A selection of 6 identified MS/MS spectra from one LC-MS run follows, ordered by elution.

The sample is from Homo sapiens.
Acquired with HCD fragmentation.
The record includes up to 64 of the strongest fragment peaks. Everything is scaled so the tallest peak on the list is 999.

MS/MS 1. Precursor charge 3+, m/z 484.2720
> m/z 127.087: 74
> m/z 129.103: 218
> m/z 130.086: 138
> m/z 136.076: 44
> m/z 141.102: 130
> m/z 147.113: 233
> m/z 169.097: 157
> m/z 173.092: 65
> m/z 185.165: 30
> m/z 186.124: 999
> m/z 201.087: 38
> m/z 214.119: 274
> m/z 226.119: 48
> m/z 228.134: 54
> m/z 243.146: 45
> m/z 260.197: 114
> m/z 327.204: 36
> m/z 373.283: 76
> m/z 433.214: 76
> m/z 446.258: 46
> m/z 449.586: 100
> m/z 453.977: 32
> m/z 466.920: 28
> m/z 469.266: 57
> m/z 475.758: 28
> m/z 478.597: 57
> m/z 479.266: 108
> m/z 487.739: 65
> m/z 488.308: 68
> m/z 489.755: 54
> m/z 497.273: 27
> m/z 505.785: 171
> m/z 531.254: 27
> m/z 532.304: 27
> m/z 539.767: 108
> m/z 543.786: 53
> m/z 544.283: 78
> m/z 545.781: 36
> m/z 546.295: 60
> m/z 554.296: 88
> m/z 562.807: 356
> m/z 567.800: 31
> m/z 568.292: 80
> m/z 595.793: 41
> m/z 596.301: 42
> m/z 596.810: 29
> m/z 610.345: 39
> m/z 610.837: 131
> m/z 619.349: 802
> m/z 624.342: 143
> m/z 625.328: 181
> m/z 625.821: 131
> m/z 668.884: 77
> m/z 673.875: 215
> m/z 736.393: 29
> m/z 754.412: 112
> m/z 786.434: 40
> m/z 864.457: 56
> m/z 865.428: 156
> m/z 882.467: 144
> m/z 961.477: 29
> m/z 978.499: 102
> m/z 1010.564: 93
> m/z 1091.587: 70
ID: NVINKQEHDIIK (99%)
Modified residues: none
Peak assignments:
> m/z 127.087: 74 <?>
> m/z 129.103: 218 <y(1)-H2O>
> m/z 130.086: 138 <y(1)-NH3>
> m/z 136.076: 44 <?>
> m/z 141.102: 130 <?>
> m/z 147.113: 233 <y(1)>
> m/z 169.097: 157 <?>
> m/z 173.092: 65 <?>
> m/z 185.165: 30 <?>
> m/z 186.124: 999 <a(2)>
> m/z 201.087: 38 <?>
> m/z 214.119: 274 <b(2)>
> m/z 226.119: 48 <?>
> m/z 228.134: 54 <int. IN>
> m/z 243.146: 45 <int. NK>
> m/z 260.197: 114 <y(2)>
> m/z 327.204: 36 <b(3)>
> m/z 373.283: 76 <y(3)>
> m/z 433.214: 76 <?>
> m/z 446.258: 46 <y(11)³⁺>
> m/z 449.586: 100 <?>
> m/z 453.977: 32 <?>
> m/z 466.920: 28 <?>
> m/z 469.266: 57 <?>
> m/z 475.758: 28 <?>
> m/z 478.597: 57 <parent-NH3³⁺>
> m/z 479.266: 108 <?>
> m/z 487.739: 65 <?>
> m/z 488.308: 68 <y(4)>
> m/z 489.755: 54 <?>
> m/z 497.273: 27 <y(8)-NH3²⁺>
> m/z 505.785: 171 <y(8)²⁺>
> m/z 531.254: 27 <b(9)-NH3²⁺>
> m/z 532.304: 27 <?>
> m/z 539.767: 108 <b(9)²⁺>
> m/z 543.786: 53 <?>
> m/z 544.283: 78 <?>
> m/z 545.781: 36 <?>
> m/z 546.295: 60 <?>
> m/z 554.296: 88 <y(9)-NH3²⁺>
> m/z 562.807: 356 <y(9)²⁺>
> m/z 567.800: 31 <?>
> m/z 568.292: 80 <?>
> m/z 595.793: 41 <?>
> m/z 596.301: 42 <?>
> m/z 596.810: 29 <?>
> m/z 610.345: 39 <y(10)-H2O²⁺>
> m/z 610.837: 131 <y(10)-NH3²⁺>
> m/z 619.349: 802 <y(10)²⁺>
> m/z 624.342: 143 <?>
> m/z 625.328: 181 <?>
> m/z 625.821: 131 <?>
> m/z 668.884: 77 <y(11)²⁺>
> m/z 673.875: 215 <?>
> m/z 736.393: 29 <y(6)-H2O>
> m/z 754.412: 112 <y(6)>
> m/z 786.434: 40 <?>
> m/z 864.457: 56 <y(7)-H2O>
> m/z 865.428: 156 <?>
> m/z 882.467: 144 <y(7)>
> m/z 961.477: 29 <?>
> m/z 978.499: 102 <?>
> m/z 1010.564: 93 <y(8)>
> m/z 1091.587: 70 <?>

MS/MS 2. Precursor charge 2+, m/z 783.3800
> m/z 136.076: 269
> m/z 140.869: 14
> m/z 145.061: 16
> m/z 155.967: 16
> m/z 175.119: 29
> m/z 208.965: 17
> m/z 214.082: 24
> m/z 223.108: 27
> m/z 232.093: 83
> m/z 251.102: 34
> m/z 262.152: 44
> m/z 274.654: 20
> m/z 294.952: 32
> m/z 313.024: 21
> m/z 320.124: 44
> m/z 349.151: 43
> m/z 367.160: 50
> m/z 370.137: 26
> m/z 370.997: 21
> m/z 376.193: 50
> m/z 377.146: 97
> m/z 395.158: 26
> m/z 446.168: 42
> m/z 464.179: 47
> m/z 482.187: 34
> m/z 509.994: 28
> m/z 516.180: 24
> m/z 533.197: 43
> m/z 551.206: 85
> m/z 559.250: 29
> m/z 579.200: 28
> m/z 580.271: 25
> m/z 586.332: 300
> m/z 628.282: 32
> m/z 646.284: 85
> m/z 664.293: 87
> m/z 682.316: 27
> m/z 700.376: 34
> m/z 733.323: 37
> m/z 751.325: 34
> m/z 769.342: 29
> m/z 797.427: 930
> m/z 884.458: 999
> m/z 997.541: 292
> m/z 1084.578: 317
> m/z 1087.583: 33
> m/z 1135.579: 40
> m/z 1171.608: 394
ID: SGSYSSLSPNPLNSR (99%)
Modified residues: none
Peak assignments:
> m/z 136.076: 269 <imm(Y)>
> m/z 140.869: 14 <?>
> m/z 145.061: 16 <b(2)>
> m/z 155.967: 16 <?>
> m/z 175.119: 29 <y(1)>
> m/z 208.965: 17 <?>
> m/z 214.082: 24 <b(3)-H2O>
> m/z 223.108: 27 <int. SY-CO>
> m/z 232.093: 83 <b(3)>
> m/z 251.102: 34 <int. SY>
> m/z 262.152: 44 <y(2)>
> m/z 274.654: 20 <?>
> m/z 294.952: 32 <?>
> m/z 313.024: 21 <?>
> m/z 320.124: 44 <?>
> m/z 349.151: 43 <?>
> m/z 367.160: 50 <a(4)>
> m/z 370.137: 26 <?>
> m/z 370.997: 21 <?>
> m/z 376.193: 50 <y(3)>
> m/z 377.146: 97 <b(4)-H2O>
> m/z 395.158: 26 <b(4)>
> m/z 446.168: 42 <?>
> m/z 464.179: 47 <b(5)-H2O>
> m/z 482.187: 34 <b(5)>
> m/z 509.994: 28 <?>
> m/z 516.180: 24 <?>
> m/z 533.197: 43 <?>
> m/z 551.206: 85 <b(6)-H2O>
> m/z 559.250: 29 <?>
> m/z 579.200: 28 <?>
> m/z 580.271: 25 <?>
> m/z 586.332: 300 <y(5)>
> m/z 628.282: 32 <?>
> m/z 646.284: 85 <?>
> m/z 664.293: 87 <b(7)-H2O>
> m/z 682.316: 27 <?>
> m/z 700.376: 34 <y(6)>
> m/z 733.323: 37 <?>
> m/z 751.325: 34 <b(8)-H2O>
> m/z 769.342: 29 <b(8)>
> m/z 797.427: 930 <y(7)>
> m/z 884.458: 999 <y(8)>
> m/z 997.541: 292 <y(9)>
> m/z 1084.578: 317 <y(10)>
> m/z 1087.583: 33 <?>
> m/z 1135.579: 40 <?>
> m/z 1171.608: 394 <y(11)>

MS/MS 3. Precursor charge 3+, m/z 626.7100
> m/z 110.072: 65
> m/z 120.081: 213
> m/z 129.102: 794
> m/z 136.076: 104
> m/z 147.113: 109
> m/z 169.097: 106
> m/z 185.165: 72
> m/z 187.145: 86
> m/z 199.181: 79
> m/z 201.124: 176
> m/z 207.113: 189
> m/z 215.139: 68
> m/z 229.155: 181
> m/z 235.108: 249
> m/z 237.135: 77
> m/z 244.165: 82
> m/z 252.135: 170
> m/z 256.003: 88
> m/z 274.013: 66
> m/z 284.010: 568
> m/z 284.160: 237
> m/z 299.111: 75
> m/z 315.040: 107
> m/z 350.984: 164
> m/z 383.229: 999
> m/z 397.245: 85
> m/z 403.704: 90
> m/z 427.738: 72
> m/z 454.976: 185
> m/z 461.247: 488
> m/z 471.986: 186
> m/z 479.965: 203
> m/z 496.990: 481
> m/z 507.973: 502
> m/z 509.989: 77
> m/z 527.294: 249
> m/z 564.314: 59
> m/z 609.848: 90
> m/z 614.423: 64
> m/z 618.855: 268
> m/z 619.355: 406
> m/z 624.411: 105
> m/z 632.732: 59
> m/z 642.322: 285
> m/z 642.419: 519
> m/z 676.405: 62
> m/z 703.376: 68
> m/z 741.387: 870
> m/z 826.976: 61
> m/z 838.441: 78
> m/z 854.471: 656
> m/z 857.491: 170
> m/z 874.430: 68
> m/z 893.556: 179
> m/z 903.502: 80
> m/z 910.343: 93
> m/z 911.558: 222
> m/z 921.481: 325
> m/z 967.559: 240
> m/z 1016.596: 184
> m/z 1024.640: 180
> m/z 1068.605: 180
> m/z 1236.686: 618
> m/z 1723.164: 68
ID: KVISTIPATLLVDHVGSK (90%)
Modified residues: none
Peak assignments:
> m/z 110.072: 65 <imm(H)>
> m/z 120.081: 213 <?>
> m/z 129.102: 794 <y(1)-H2O>
> m/z 136.076: 104 <?>
> m/z 147.113: 109 <y(1)>
> m/z 169.097: 106 <?>
> m/z 185.165: 72 <?>
> m/z 187.145: 86 <?>
> m/z 199.181: 79 <?>
> m/z 201.124: 176 <?>
> m/z 207.113: 189 <?>
> m/z 215.139: 68 <?>
> m/z 229.155: 181 <?>
> m/z 235.108: 249 <?>
> m/z 237.135: 77 <?>
> m/z 244.165: 82 <?>
> m/z 252.135: 170 <?>
> m/z 256.003: 88 <?>
> m/z 274.013: 66 <?>
> m/z 284.010: 568 <?>
> m/z 284.160: 237 <?>
> m/z 299.111: 75 <?>
> m/z 315.040: 107 <?>
> m/z 350.984: 164 <?>
> m/z 383.229: 999 <int. TIPA>
> m/z 397.245: 85 <b(8)-NH3²⁺>
> m/z 403.704: 90 <?>
> m/z 427.738: 72 <y(8)²⁺>
> m/z 454.976: 185 <?>
> m/z 461.247: 488 <?>
> m/z 471.986: 186 <?>
> m/z 479.965: 203 <?>
> m/z 496.990: 481 <?>
> m/z 507.973: 502 <?>
> m/z 509.989: 77 <?>
> m/z 527.294: 249 <y(5)>
> m/z 564.314: 59 <?>
> m/z 609.848: 90 <y(12)-H2O²⁺>
> m/z 614.423: 64 <a(6)>
> m/z 618.855: 268 <y(12)²⁺>
> m/z 619.355: 406 <y(12)²⁺+i>
> m/z 624.411: 105 <b(6)-H2O>
> m/z 632.732: 59 <?>
> m/z 642.322: 285 <y(6)>
> m/z 642.419: 519 <b(6)>
> m/z 676.405: 62 <b(13)²⁺>
> m/z 703.376: 68 <?>
> m/z 741.387: 870 <y(7)>
> m/z 826.976: 61 <?>
> m/z 838.441: 78 <?>
> m/z 854.471: 656 <y(8)>
> m/z 857.491: 170 <b(17)-H2O²⁺>
> m/z 874.430: 68 <?>
> m/z 893.556: 179 <b(9)-H2O>
> m/z 903.502: 80 <?>
> m/z 910.343: 93 <?>
> m/z 911.558: 222 <b(9)>
> m/z 921.481: 325 <?>
> m/z 967.559: 240 <y(9)>
> m/z 1016.596: 184 <?>
> m/z 1024.640: 180 <b(10)>
> m/z 1068.605: 180 <y(10)>
> m/z 1236.686: 618 <y(12)>
> m/z 1723.164: 68 <?>

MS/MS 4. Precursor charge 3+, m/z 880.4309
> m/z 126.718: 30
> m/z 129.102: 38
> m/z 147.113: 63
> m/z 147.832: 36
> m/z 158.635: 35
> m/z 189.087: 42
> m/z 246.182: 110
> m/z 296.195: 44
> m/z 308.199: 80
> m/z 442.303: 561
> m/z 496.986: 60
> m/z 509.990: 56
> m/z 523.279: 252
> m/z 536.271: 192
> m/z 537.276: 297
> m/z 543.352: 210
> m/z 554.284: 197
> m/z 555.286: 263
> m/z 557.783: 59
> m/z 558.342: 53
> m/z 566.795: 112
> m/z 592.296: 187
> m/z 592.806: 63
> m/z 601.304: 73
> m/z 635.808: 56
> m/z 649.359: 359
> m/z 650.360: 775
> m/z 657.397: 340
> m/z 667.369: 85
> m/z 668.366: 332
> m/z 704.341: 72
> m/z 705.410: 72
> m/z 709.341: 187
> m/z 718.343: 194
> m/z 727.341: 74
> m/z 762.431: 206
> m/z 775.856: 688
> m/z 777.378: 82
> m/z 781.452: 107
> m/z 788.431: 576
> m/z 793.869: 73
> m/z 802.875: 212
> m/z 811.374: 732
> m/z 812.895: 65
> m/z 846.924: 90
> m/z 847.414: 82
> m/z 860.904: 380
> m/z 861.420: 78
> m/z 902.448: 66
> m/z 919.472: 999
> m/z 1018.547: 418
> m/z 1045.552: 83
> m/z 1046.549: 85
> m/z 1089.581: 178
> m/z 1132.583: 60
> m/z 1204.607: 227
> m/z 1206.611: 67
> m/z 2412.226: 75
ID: PPIIHFGPGESSSEDAVMMNTPVVK (99%)
Modified residues: none
Peak assignments:
> m/z 126.718: 30 <?>
> m/z 129.102: 38 <y(1)-H2O>
> m/z 147.113: 63 <y(1)>
> m/z 147.832: 36 <?>
> m/z 158.635: 35 <?>
> m/z 189.087: 42 <?>
> m/z 246.182: 110 <y(2)>
> m/z 296.195: 44 <int. PVV>
> m/z 308.199: 80 <b(3)>
> m/z 442.303: 561 <y(4)>
> m/z 496.986: 60 <?>
> m/z 509.990: 56 <?>
> m/z 523.279: 252 <b(10)²⁺>
> m/z 536.271: 192 <?>
> m/z 537.276: 297 <?>
> m/z 543.352: 210 <y(5)>
> m/z 554.284: 197 <?>
> m/z 555.286: 263 <?>
> m/z 557.783: 59 <b(11)-H2O²⁺>
> m/z 558.342: 53 <b(5)>
> m/z 566.795: 112 <b(11)²⁺>
> m/z 592.296: 187 <?>
> m/z 592.806: 63 <?>
> m/z 601.304: 73 <b(12)-H2O²⁺>
> m/z 635.808: 56 <?>
> m/z 649.359: 359 <?>
> m/z 650.360: 775 <?>
> m/z 657.397: 340 <y(6)>
> m/z 667.369: 85 <?>
> m/z 668.366: 332 <?>
> m/z 704.341: 72 <?>
> m/z 705.410: 72 <b(6)>
> m/z 709.341: 187 <b(14)-H2O²⁺>
> m/z 718.343: 194 <b(14)²⁺>
> m/z 727.341: 74 <?>
> m/z 762.431: 206 <b(7)>
> m/z 775.856: 688 <b(15)²⁺>
> m/z 777.378: 82 <?>
> m/z 781.452: 107 <?>
> m/z 788.431: 576 <y(7)>
> m/z 793.869: 73 <?>
> m/z 802.875: 212 <?>
> m/z 811.374: 732 <b(16)²⁺>
> m/z 812.895: 65 <?>
> m/z 846.924: 90 <?>
> m/z 847.414: 82 <?>
> m/z 860.904: 380 <b(17)²⁺>
> m/z 861.420: 78 <?>
> m/z 902.448: 66 <y(8)-NH3>
> m/z 919.472: 999 <y(8)>
> m/z 1018.547: 418 <y(9)>
> m/z 1045.552: 83 <b(10)>
> m/z 1046.549: 85 <b(10)+i>
> m/z 1089.581: 178 <y(10)>
> m/z 1132.583: 60 <b(11)>
> m/z 1204.607: 227 <y(11)>
> m/z 1206.611: 67 <?>
> m/z 2412.226: 75 <?>

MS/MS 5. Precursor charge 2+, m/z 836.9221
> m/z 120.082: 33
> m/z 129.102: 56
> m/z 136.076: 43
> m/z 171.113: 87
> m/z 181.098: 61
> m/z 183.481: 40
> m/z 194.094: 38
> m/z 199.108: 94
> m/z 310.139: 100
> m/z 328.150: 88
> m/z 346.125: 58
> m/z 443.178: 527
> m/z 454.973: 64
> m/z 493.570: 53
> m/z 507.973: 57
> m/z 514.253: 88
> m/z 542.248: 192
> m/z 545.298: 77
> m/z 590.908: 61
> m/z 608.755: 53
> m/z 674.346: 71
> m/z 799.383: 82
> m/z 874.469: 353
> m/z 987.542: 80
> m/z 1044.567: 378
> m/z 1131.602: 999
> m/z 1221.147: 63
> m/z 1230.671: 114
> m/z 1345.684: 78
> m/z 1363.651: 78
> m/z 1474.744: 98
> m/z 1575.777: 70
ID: PTEDVSGLSLEEQLR (99%)
Modified residues: none
Peak assignments:
> m/z 120.082: 33 <?>
> m/z 129.102: 56 <?>
> m/z 136.076: 43 <?>
> m/z 171.113: 87 <a(2)>
> m/z 181.098: 61 <b(2)-H2O>
> m/z 183.481: 40 <?>
> m/z 194.094: 38 <?>
> m/z 199.108: 94 <b(2)>
> m/z 310.139: 100 <b(3)-H2O>
> m/z 328.150: 88 <b(3)>
> m/z 346.125: 58 <int. TED>
> m/z 443.178: 527 <b(4)>
> m/z 454.973: 64 <?>
> m/z 493.570: 53 <?>
> m/z 507.973: 57 <?>
> m/z 514.253: 88 <a(5)>
> m/z 542.248: 192 <b(5)>
> m/z 545.298: 77 <y(4)>
> m/z 590.908: 61 <?>
> m/z 608.755: 53 <?>
> m/z 674.346: 71 <y(5)>
> m/z 799.383: 82 <b(8)>
> m/z 874.469: 353 <y(7)>
> m/z 987.542: 80 <y(8)>
> m/z 1044.567: 378 <y(9)>
> m/z 1131.602: 999 <y(10)>
> m/z 1221.147: 63 <?>
> m/z 1230.671: 114 <y(11)>
> m/z 1345.684: 78 <y(12)>
> m/z 1363.651: 78 <?>
> m/z 1474.744: 98 <y(13)>
> m/z 1575.777: 70 <y(14)>

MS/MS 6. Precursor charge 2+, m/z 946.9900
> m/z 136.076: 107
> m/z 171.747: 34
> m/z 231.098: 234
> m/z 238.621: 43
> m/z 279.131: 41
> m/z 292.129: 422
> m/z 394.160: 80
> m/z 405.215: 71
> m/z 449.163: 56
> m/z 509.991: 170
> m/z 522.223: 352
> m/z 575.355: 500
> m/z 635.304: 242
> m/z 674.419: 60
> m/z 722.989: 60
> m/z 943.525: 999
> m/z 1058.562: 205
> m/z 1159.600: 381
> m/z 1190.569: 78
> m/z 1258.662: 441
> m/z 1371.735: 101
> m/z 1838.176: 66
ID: TEYQIVTDPGDVPAFLK (99%)
Modified residues: none
Peak assignments:
> m/z 136.076: 107 <imm(Y)>
> m/z 171.747: 34 <?>
> m/z 231.098: 234 <b(2)>
> m/z 238.621: 43 <?>
> m/z 279.131: 41 <?>
> m/z 292.129: 422 <int. YQ>
> m/z 394.160: 80 <b(3)>
> m/z 405.215: 71 <int. YQI>
> m/z 449.163: 56 <?>
> m/z 509.991: 170 <?>
> m/z 522.223: 352 <b(4)>
> m/z 575.355: 500 <y(5)>
> m/z 635.304: 242 <b(5)>
> m/z 674.419: 60 <y(6)>
> m/z 722.989: 60 <?>
> m/z 943.525: 999 <y(9)>
> m/z 1058.562: 205 <y(10)>
> m/z 1159.600: 381 <y(11)>
> m/z 1190.569: 78 <?>
> m/z 1258.662: 441 <y(12)>
> m/z 1371.735: 101 <y(13)>
> m/z 1838.176: 66 <?>